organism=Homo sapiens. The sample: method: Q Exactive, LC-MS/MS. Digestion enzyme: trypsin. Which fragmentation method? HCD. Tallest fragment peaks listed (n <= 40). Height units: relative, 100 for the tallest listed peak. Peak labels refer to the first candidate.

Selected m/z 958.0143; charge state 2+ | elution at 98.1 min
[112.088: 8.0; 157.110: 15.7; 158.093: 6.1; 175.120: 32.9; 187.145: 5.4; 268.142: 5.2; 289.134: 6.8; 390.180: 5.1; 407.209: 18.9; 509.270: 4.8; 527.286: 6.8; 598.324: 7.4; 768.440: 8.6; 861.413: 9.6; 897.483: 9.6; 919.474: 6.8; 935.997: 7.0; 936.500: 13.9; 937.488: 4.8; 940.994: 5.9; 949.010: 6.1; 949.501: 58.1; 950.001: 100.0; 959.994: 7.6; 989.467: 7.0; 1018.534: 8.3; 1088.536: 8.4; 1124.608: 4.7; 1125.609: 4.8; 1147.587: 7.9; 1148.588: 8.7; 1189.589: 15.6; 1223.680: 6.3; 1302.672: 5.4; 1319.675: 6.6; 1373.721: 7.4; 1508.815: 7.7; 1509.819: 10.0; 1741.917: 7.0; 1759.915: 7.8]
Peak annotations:
* 175.12 = y1 +R
* 407.21 = y3 +TM
* 919.47 = y9
* 1018.53 = y10 +V
* 1147.59 = y11 +E
* 768.44 = b6
* 897.48 = b7 +E
* 527.29 = b9++ +VG
* 1124.61 = b10 +A
* 1223.68 = b11 +V
* 1508.82 = b14 +GVE
* 157.11 = y1-H2O
* 158.09 = y1-NH3
* 289.13 = y2-NH3
* 390.18 = y3-NH3
* 268.14 = b2-NH3
* 949.01 = parent-H2O++
* 949.50 = parent-NH3++
* 112.09 = R-NH3 immonium
* 950.00 = parent-NH3++ M+1
* 1125.61 = b10 M+1
* 1148.59 = y11 M+1
* 1509.82 = b14 M+1
Candidate peptides:
1) RQLLQEEVGAVGVETMR, 0.99
Mods: none
Chemical formula: C80H139N25O27S
Share of listed intensity explained: 73%
Protein's organism: Homo sapiens